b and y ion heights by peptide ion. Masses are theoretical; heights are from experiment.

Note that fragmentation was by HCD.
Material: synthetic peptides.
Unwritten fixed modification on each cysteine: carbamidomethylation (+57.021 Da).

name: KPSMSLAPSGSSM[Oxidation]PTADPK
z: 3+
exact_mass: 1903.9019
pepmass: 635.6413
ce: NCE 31
productMz: [147.113, 157.097, 226.155, 244.166, 359.193, 444.228, 478.747, 522.263, 531.260, 595.772, 628.330, 644.344, 715.381, 775.365, 862.398, 899.466, 949.430, 956.487, 1043.519, 1093.483]
h: [14, 4, 12, 100, 5, 5, 4, 6, 10, 18, 64, 21, 77, 9, 7, 6, 6, 6, 9, 6]
label: ["y(1)", "b(3)++", "b(2)", "y(2)", "y(3)", "b(4)", "b(10)++", "b(11)++", "b(5)", "y(12)++", "y(6)", "b(6)", "b(7)", "y(7)", "y(8)", "b(9)", "y(9)", "b(10)", "b(11)", "y(11)"]

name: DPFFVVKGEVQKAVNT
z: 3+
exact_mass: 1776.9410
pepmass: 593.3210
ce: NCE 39
productMz: [120.066, 213.087, 234.108, 360.155, 507.224, 532.309, 537.301, 559.798, 586.835, 606.292, 660.367, 705.361, 759.436, 945.500, 1073.595, 1118.588, 1172.663]
h: [50, 100, 23, 66, 19, 21, 17, 26, 4, 15, 21, 5, 15, 14, 11, 14, 4]
label: ["y(1)", "b(2)", "y(2)", "b(3)", "b(4)", "y(5)", "y(10)++", "b(10)++", "y(11)++", "b(5)", "y(6)", "b(6)", "y(7)", "y(9)", "y(10)", "b(10)", "y(11)"]

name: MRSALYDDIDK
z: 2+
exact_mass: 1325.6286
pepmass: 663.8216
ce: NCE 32
productMz: [147.113, 262.140, 288.149, 361.686, 375.181, 375.224, 419.200, 446.218, 476.713, 490.251, 559.302, 590.769, 598.301, 605.278, 722.365, 768.341, 837.392, 881.425, 952.419, 1039.494, 1065.503, 1180.530]
h: [37, 62, 6, 1, 2, 20, 3, 4, 5, 14, 19, 1, 1, 5, 11, 4, 26, 3, 100, 5, 13, 26]
label: ["y(1)", "y(2)", "b(2)", "b(6)++", "b(3)", "y(3)", "b(7)++", "b(4)", "b(8)++", "y(4)", "b(5)", "b(10)++", "y(10)++", "y(5)", "b(6)", "y(6)", "b(7)", "y(7)", "b(8)", "y(9)", "b(9)", "b(10)"]

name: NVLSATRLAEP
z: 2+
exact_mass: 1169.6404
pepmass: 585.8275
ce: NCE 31
productMz: [116.071, 214.119, 327.203, 414.235, 686.383, 757.420, 844.452, 926.542, 957.536, 1055.584, 1056.605]
h: [57, 85, 25, 4, 13, 33, 88, 12, 100, 40, 20]
label: ["y(1)", "b(2)", "b(3)", "b(4)", "y(6)", "y(7)", "y(8)", "b(9)", "y(9)", "b(10)", "y(10)"]

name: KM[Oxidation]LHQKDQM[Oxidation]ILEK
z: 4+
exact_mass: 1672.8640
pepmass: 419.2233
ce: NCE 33
productMz: [147.113, 263.644, 276.155, 299.825, 327.673, 389.239, 391.523, 391.721, 429.218, 429.224, 449.234, 466.913, 466.919, 502.324, 510.773, 513.263, 515.930, 526.281, 586.781, 643.323, 643.332, 649.359, 654.339, 892.444]
h: [90, 15, 55, 2, 4, 100, 5, 2, 9, 9, 12, 2, 2, 40, 3, 10, 3, 14, 14, 13, 13, 5, 6, 4]
label: ["y(1)", "b(4)++", "y(2)", "b(7)+++", "b(5)++", "y(3)", "b(9)+++", "b(6)++", "b(10)+++", "y(10)+++", "b(7)++", "b(11)+++", "y(11)+++", "y(4)", "y(8)++", "b(8)++", "y(12)+++", "b(4)", "b(9)++", "b(10)++", "y(10)++", "y(5)", "b(5)", "y(7)"]

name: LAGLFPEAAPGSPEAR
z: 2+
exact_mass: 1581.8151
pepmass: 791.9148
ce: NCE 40
productMz: [175.119, 185.128, 242.150, 246.156, 355.234, 472.251, 559.283, 713.358, 784.395, 855.432, 984.474, 1081.527, 1228.596]
h: [53, 34, 100, 27, 7, 11, 7, 58, 18, 28, 14, 80, 14]
label: ["y(1)", "b(2)", "b(3)", "y(2)", "b(4)", "y(4)", "y(5)", "y(7)", "y(8)", "y(9)", "y(10)", "y(11)", "y(12)"]

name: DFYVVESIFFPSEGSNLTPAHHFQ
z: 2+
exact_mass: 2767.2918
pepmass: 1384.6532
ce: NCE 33
productMz: [147.076, 263.103, 294.145, 426.166, 431.204, 525.234, 568.263, 624.303, 639.300, 736.353, 753.345, 761.358, 834.892, 837.400, 840.377, 908.426, 950.484, 953.461, 1064.527, 1100.530, 1151.559, 1208.581, 1424.655, 1521.708, 1668.776]
h: [6, 24, 3, 100, 11, 100, 13, 46, 4, 74, 29, 10, 7, 19, 20, 6, 6, 6, 7, 9, 4, 11, 3, 32, 4]
label: ["y(1)", "b(2)", "y(2)", "b(3)", "y(3)", "b(4)", "y(4)", "b(5)", "y(5)", "y(6)", "b(6)", "y(14)++", "y(15)++", "y(7)", "b(7)", "y(16)++", "y(8)", "b(8)", "y(9)", "b(9)", "y(10)", "y(11)", "y(13)", "y(14)", "y(15)"]

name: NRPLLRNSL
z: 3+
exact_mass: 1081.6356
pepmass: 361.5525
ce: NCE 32
productMz: [132.102, 271.151, 368.204, 375.740, 432.762, 476.278, 481.288, 489.278, 594.372, 602.362]
h: [65, 88, 24, 64, 100, 49, 62, 66, 32, 60]
label: ["y(1)", "b(2)", "b(3)", "b(6)++", "b(7)++", "b(8)++", "b(4)", "y(4)", "b(5)", "y(5)"]

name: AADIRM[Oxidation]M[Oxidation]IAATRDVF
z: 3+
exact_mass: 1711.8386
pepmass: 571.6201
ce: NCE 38
productMz: [143.081, 166.086, 258.108, 265.155, 337.668, 411.186, 527.294, 536.283, 637.330, 671.834, 674.329, 708.367, 724.853, 728.376, 779.405, 785.889, 821.364, 892.489, 934.448]
h: [48, 43, 25, 3, 12, 11, 8, 11, 22, 5, 12, 82, 5, 13, 100, 10, 17, 13, 3]
label: ["b(2)", "y(1)", "b(3)", "y(2)", "b(6)++", "b(7)++", "b(5)", "y(4)", "y(5)", "y(11)++", "b(6)", "y(6)", "b(13)++", "y(12)++", "y(7)", "y(13)++", "b(7)", "y(8)", "b(8)"]

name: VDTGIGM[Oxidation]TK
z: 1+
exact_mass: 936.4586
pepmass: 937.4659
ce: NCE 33
productMz: [147.113, 215.103, 248.160, 316.150, 373.172, 395.196, 452.217, 486.256, 543.277, 565.301, 622.323, 690.313, 723.371, 838.398]
h: [8, 10, 31, 6, 34, 30, 100, 15, 18, 16, 27, 11, 62, 11]
label: ["y(1)", "b(2)", "y(2)", "b(3)", "b(4)", "y(3)", "y(4)", "b(5)", "b(6)", "y(5)", "y(6)", "b(7)", "y(7)", "y(8)"]

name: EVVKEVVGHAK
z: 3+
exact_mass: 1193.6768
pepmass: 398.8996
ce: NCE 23
productMz: [147.113, 178.108, 206.619, 218.150, 229.118, 256.153, 305.687, 355.209, 370.208, 392.234, 412.230, 434.256, 456.282, 483.790, 511.299, 524.793, 533.324, 585.324, 610.367, 684.393, 739.410]
h: [4, 4, 10, 7, 7, 24, 10, 8, 1, 1, 100, 27, 4, 52, 68, 7, 7, 4, 5, 10, 7]
label: ["y(1)", "y(3)++", "y(4)++", "y(2)", "b(2)", "y(5)++", "y(6)++", "y(3)", "y(7)++", "b(7)++", "y(4)", "y(8)++", "b(4)", "y(9)++", "y(5)", "b(10)++", "y(10)++", "b(5)", "y(6)", "b(6)", "y(7)"]